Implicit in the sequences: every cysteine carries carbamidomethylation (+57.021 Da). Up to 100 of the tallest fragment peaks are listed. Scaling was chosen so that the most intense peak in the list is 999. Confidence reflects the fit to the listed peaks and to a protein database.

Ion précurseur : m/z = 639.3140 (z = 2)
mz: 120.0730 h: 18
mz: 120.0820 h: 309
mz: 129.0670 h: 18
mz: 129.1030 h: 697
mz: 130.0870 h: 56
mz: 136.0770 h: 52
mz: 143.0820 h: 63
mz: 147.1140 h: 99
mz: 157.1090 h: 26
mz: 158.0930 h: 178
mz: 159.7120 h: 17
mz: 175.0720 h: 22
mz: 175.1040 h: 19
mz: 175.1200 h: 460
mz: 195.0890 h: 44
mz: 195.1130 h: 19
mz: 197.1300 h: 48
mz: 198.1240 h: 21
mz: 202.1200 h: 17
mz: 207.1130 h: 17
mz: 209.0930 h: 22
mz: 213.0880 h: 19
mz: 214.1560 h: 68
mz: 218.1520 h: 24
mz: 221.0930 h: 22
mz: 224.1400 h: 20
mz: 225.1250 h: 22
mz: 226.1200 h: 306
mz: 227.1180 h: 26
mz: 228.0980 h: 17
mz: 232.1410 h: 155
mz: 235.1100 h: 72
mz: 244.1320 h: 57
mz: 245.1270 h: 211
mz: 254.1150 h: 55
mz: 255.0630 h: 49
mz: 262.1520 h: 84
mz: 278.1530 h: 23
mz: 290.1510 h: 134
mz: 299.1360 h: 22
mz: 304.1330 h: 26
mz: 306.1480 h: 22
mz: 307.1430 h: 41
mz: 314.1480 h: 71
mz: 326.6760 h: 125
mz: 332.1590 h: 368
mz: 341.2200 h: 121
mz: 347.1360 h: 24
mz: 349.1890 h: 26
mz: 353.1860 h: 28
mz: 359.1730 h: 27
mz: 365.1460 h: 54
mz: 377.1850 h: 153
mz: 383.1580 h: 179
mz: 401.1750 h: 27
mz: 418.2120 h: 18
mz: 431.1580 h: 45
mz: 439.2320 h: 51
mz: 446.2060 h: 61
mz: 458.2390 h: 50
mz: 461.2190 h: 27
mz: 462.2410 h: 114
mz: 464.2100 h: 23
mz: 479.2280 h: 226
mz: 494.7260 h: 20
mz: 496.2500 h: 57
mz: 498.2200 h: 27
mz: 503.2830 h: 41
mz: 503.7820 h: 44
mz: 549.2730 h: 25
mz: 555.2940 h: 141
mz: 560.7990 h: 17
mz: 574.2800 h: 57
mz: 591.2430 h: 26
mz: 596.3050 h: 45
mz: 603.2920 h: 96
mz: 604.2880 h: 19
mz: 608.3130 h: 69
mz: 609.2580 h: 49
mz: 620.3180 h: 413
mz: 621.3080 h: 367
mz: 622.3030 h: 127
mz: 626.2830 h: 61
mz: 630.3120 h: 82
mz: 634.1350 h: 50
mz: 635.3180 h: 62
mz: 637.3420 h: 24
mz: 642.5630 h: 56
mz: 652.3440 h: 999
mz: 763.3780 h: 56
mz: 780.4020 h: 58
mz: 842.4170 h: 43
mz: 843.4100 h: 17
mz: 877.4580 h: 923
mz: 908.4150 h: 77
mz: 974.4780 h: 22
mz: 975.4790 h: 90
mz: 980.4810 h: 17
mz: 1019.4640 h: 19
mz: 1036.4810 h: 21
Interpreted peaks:
129.1030 y1-H2O
130.0870 y1-NH3
147.1140 y1
214.1560 a2
224.1400 b2-H2O
225.1250 b2-NH3
278.1530 y2
353.1860 b3-NH3
359.1730 y7-NH3(2+)
439.2320 b4-H2O
446.2060 y9-NH3(2+)
462.2410 y4
549.2730 y5
603.2920 y6-NH3
620.3180 y6
630.3120 prec-H2O(2+)
908.4150 y9
1019.4640 y10-NH3
1036.4810 y10
First choice: QLQSSNASPSMK (confidence 0.90)
Chemical formula: C51H88N16O20S
Theoretical neutral mass: 1276.6082 Da
Mass error: +4.1 ppm
Cleavages seen: 7 of 11
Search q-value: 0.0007
Neutral mass: 1276.613 Da
Stretches of unproven order: Q1-L2, S4-N6, P9-S10

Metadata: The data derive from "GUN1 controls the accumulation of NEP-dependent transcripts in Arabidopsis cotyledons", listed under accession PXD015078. Taxonomy: Arabidopsis thaliana. Sample details: strain: Col-0; genotype: wild type; material: seedlings (cotyledons); treatment: lincomycin; time: 6 days after sowing; extract: soluble protein fraction. The digestion used trypsin. Acquisition instrument: Q Exactive.